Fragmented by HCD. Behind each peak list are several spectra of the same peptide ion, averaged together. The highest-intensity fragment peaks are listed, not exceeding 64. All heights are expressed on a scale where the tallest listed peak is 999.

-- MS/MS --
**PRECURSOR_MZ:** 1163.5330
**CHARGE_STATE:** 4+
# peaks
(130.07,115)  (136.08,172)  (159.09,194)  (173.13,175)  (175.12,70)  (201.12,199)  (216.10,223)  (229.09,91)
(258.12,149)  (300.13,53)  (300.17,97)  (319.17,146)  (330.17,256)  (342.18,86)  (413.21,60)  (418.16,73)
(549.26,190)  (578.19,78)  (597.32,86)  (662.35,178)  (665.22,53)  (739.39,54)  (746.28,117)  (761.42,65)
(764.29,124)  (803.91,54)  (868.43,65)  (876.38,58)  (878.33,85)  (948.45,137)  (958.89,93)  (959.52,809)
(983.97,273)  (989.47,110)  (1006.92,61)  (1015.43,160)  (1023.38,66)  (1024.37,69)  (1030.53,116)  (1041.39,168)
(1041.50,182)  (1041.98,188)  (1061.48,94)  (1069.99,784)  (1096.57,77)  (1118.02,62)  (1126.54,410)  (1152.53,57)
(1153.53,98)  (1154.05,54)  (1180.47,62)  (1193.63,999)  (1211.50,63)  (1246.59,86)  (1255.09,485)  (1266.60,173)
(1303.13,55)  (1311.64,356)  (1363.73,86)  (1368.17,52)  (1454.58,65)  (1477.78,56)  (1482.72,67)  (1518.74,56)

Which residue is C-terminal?
Residue: arginine (R).

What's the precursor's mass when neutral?
Take the m/z, subtract 1.00728, multiply what remains by 4, and you get 4650.103 Da.

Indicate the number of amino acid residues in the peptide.
42 amino acid residues.

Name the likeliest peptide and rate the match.
SQSDC[Carbamidomethyl]SVNYGLNEYANNIIWAIGDAC[Carbamidomethyl]EENGLPHPTVITESGR - confident

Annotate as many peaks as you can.
Imm-Y = 136.08, Imm-W = 159.09, int(TV-CO) = 173.13, y1 = 175.12, int(TV) = 201.12, b2 = 216.10, int(NN) = 229.09, int(WA) = 258.12, int(ANN) = 300.13, int(IW) = 300.17, y3 = 319.17, int(NNI) = 342.18, int(ANNI) = 413.21, b4 = 418.16, y5 = 549.26, b5 = 578.19, y11++ = 597.32, y6 = 662.35, b6 = 665.22, y14++ = 739.39, b7-H2O = 746.28, y7 = 761.42, b7 = 764.29, y15++ = 803.91, y16++ = 868.43, b8 = 878.33, y17++ = 948.45, y9 = 959.52, y18++ = 983.97, b9-H2O = 1023.38, b9-NH3 = 1024.37, b9 = 1041.39, y20-NH3++ = 1061.48, y20++ = 1069.99, y10 = 1096.57, y21-NH3++ = 1118.02, y21++ = 1126.54, y11 = 1193.63, b11 = 1211.50, y23-NH3++ = 1246.59, y23++ = 1255.09, y24-NH3++ = 1303.13, y24++ = 1311.64, y13 = 1363.73, y25++ = 1368.17, b13 = 1454.58, y14 = 1477.78

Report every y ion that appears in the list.
y1, y3, y5, y6, y7, y9, y10, y11, y13, y14, y15, y16, y17, y18, y20, y21, y23, y24 and y25.

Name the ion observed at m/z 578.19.
For m/z 578.19, the assignment is b5: the first 5 residues (SQSDC), charge 1+.

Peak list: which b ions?
b2, b4, b5, b6, b7, b8, b9, b11 and b13.